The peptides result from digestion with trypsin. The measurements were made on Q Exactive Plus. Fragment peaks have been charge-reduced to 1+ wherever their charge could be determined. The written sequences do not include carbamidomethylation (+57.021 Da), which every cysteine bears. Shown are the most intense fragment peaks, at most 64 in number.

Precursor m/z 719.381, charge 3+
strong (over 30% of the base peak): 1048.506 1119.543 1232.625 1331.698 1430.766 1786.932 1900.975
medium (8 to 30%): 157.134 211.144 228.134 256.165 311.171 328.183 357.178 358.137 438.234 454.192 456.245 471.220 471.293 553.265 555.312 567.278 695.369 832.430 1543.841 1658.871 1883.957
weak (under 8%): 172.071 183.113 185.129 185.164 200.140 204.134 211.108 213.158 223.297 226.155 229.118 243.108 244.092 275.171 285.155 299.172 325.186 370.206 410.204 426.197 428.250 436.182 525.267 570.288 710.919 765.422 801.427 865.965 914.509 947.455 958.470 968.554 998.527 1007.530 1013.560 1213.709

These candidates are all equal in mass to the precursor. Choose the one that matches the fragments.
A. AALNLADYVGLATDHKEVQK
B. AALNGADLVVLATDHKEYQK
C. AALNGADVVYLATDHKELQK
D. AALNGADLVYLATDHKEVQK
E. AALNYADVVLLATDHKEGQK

Chosen: B (AALNGADLVVLATDHKEYQK). Matched b and y ions per candidate: 7 for A, 18 for B, 9 for C, 10 for D and 7 for E.

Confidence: 99%
Ions assigned:
1331.698	y11
1232.625	y10
1119.543	y9
1900.975	y17
1786.932	y16
1430.766	y12
1048.506	y8
1658.871	y14
832.430	y6
358.137	int NGAD
256.165	b3
567.278	y4
1543.841	y13
228.134	int LN
1883.957	y17-NH3
357.178	int GADL
438.234	y3
157.134	int AL-CO
695.369	y5
275.171	y2
213.158	int LV
1007.530	y18++
299.172	int ALN
244.092	int GAD
185.129	int AL
211.108	y3-NH3++
243.108	int NGA
285.155	int LNG
200.140	int LN-CO
947.455	y7
229.118	int DL
185.164	int LV-CO
410.204	b5-NH3
172.071	int NG
370.206	b4
998.527	y18-H2O++